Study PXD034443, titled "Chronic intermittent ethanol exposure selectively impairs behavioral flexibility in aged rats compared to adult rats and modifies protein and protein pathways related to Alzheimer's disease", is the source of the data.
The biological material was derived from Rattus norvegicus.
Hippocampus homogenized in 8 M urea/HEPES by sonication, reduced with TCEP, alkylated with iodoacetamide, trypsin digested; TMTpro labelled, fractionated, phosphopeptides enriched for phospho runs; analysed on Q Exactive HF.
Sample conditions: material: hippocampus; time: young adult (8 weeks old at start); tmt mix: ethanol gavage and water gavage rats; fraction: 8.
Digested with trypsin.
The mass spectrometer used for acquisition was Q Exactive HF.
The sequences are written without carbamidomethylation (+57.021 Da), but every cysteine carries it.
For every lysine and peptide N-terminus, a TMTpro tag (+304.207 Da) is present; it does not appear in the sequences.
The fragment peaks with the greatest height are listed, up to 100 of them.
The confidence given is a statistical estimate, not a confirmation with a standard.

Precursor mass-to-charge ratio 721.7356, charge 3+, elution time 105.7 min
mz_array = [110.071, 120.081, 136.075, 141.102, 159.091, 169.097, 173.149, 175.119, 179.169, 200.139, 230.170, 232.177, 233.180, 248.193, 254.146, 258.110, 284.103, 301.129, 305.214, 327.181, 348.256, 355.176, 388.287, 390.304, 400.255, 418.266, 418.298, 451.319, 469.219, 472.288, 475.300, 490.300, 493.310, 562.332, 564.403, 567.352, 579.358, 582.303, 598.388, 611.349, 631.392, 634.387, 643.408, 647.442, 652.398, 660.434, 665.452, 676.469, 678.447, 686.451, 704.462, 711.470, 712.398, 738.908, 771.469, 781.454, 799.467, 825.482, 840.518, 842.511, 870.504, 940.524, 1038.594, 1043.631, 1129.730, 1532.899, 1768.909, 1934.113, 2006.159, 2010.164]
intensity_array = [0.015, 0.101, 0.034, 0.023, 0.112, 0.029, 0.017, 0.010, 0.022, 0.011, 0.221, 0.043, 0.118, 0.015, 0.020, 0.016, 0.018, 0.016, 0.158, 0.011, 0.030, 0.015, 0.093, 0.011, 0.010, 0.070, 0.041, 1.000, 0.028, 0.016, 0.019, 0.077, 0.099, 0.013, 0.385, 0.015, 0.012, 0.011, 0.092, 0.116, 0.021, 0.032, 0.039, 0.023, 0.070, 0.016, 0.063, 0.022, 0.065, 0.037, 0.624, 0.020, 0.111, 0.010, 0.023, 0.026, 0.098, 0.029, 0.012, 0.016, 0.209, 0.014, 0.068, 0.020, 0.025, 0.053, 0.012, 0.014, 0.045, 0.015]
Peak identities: 120.081 is imm F | 141.102 is int(AP-CO) | 159.091 is imm W | 169.097 is int(AP) | 301.129 is int(WN) | 305.214 is intact tag | 355.176 is int(PAW) | 390.304 is a1 | 418.298 is b1 | 451.319 is y1 | 469.219 is int(PAWN) | 582.303 is int(PAWNL) | 611.349 is y2 | 634.387 is b3-H2O | 652.398 is b3 | 712.398 is y3 | 771.469 is a4 | 781.454 is b4-H2O | 799.467 is b4 | 825.482 is y4 | 842.511 is a5 | 870.504 is b5 | 1038.594 is b7
Top candidate: LFSFAPAWNLTCK, very strong, 99%
Modified residues: only the fixed ones
Elemental formula: C90[13C]14H157N19[15N]4O24S
From protein: Apoptosis-associated speck-like protein containing a CARD (Pycard, Q8CHK8)
Taxon: Rattus norvegicus
Order not shown by the fragments: F2-S3, P6-A7, W8-N9